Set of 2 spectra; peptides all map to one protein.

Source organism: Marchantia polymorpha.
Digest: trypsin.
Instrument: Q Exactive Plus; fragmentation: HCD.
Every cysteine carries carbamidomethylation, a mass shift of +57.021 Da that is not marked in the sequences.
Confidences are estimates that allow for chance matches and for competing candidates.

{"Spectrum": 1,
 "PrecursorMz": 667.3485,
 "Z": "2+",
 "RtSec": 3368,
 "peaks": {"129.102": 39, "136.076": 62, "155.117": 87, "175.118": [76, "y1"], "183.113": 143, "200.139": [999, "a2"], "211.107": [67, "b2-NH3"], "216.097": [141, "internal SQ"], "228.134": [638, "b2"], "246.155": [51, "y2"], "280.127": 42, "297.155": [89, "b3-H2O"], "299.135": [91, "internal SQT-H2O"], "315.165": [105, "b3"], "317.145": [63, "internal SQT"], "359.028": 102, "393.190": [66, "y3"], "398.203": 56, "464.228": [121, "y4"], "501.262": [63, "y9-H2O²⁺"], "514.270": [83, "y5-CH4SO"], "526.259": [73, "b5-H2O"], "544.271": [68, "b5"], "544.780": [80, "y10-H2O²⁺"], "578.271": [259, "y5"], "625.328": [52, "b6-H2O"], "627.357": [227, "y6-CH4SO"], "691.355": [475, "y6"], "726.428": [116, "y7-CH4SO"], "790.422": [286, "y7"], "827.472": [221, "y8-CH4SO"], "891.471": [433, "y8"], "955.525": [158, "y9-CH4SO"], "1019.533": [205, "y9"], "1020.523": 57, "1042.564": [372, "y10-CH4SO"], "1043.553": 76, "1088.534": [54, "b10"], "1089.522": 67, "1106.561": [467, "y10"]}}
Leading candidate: NLSQTVLNAM[+15.9949]AR (99%)

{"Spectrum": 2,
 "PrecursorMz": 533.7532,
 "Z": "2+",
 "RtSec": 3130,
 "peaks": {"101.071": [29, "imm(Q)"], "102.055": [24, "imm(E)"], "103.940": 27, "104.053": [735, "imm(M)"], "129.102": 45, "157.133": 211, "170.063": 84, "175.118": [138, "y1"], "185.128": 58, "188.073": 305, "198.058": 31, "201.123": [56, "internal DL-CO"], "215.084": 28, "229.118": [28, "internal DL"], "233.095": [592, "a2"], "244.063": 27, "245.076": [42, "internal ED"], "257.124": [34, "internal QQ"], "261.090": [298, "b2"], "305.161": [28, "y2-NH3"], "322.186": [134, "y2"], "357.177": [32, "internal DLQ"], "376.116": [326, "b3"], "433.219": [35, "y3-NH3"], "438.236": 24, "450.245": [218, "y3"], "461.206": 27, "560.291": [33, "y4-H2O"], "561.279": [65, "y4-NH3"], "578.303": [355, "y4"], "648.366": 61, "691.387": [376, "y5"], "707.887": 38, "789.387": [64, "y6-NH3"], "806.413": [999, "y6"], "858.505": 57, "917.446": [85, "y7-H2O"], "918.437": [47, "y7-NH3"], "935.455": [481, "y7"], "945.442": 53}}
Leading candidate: MEDLQQFR (99%)

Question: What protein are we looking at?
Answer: transketolase (AXG93_3340s1130, A0A176VV86).

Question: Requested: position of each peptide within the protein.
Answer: MEDLQQFR (298-305), NLSQTVLNAMAR (571-582).

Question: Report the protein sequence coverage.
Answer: 20 out of 877 residues (2%).